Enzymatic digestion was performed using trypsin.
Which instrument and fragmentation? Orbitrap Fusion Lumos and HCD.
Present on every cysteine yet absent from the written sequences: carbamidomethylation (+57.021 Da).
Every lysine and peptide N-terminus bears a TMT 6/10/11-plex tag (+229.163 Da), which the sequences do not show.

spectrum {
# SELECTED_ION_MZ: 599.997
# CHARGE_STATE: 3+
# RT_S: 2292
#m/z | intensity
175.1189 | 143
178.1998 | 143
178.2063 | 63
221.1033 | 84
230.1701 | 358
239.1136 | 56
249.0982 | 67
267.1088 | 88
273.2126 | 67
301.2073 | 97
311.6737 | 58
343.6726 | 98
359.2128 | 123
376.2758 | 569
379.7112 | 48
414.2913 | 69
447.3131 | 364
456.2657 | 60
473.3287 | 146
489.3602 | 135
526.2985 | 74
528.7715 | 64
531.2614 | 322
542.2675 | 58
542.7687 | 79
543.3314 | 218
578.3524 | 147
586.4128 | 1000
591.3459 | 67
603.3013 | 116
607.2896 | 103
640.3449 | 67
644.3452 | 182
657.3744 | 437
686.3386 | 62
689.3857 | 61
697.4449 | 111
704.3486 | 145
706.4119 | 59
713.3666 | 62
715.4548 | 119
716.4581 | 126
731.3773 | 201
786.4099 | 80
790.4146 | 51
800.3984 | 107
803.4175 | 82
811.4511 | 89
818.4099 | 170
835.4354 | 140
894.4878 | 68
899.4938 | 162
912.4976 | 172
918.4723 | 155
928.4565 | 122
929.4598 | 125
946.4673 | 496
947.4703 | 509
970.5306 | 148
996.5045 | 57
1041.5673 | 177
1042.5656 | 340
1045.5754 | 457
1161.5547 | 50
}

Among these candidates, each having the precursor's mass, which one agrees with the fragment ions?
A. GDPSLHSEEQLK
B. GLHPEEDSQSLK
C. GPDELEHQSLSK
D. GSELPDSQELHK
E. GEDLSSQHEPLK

Choice E (GEDLSSQHEPLK).

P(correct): 0.99
Peak annotations: whole tag (230.1701), y1 (376.2758), y2 (489.3602), b3 (531.2614), b8 2+ (542.2675), y3 (586.4128), b4 (644.3452), y4-H2O (697.4449), b5-H2O (713.3666), y4 (715.4548), b5 (731.3773), a6 (790.4146), b6-H2O (800.3984), b6 (818.4099), precursor 2+ (899.4938), a7 (918.4723), b7-H2O (928.4565), b7-H2O M+1 (929.4598), b7 (946.4673), b7 M+1 (947.4703)
Likely co-fragmented peptide: EPM[Oxidation]TVSSDQMAK (3+, m/z 599.98): y2 (447.3131), b2 (456.2657), y3 (578.3524), b3 (603.3013), b4 (704.3486), y4 (706.4119), b5 (803.4175)